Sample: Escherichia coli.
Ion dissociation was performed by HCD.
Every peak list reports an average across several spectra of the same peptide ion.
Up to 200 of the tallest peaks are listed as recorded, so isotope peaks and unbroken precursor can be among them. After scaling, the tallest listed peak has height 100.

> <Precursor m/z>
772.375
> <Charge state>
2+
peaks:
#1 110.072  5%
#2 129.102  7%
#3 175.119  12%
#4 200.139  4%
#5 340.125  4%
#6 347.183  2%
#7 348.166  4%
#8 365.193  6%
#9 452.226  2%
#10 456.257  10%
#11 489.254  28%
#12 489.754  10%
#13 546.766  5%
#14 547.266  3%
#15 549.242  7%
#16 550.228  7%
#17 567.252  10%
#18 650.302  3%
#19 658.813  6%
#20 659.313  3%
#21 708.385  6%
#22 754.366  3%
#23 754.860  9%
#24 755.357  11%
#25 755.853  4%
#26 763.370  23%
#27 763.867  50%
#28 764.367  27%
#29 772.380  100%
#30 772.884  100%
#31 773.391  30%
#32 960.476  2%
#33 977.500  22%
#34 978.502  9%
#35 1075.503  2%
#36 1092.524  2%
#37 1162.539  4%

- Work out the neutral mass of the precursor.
  Mass (neutral) 1542.735 Da, computed as (m/z − 1.00728) × 2.

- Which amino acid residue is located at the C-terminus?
  It is arginine (R).

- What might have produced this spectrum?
  QVHSN[Deamidated]SFMRPSPR
Assignment confidence: 0.99

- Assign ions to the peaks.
    175.119 y1
  456.257 y4
  977.500 y8
  489.254 y8^2
  1092.524 y9
  546.766 y9^2
  658.813 y11^2
  365.193 b3
  452.226 b4
  567.252 b5
  960.476 y8-NH3
  1075.503 y9-NH3
  1162.539 y10-NH3
  650.302 y11-NH3^2
  347.183 b3-H2O
  348.166 b3-NH3
  549.242 b5-H2O
  550.228 b5-NH3
  200.139 a2
  763.370 p-H2O^2
  763.867 p-NH3^2
  772.380 p^2
  340.125 int. HSN[Deamidated]
  110.072 immonium H
  489.754 y8^2 M+1
  547.266 y9^2 M+1
  659.313 y11^2 M+1
  764.367 p-NH3^2 M+1
  772.884 p^2 M+1
  773.391 p^2 M+2
  978.502 y8 M+1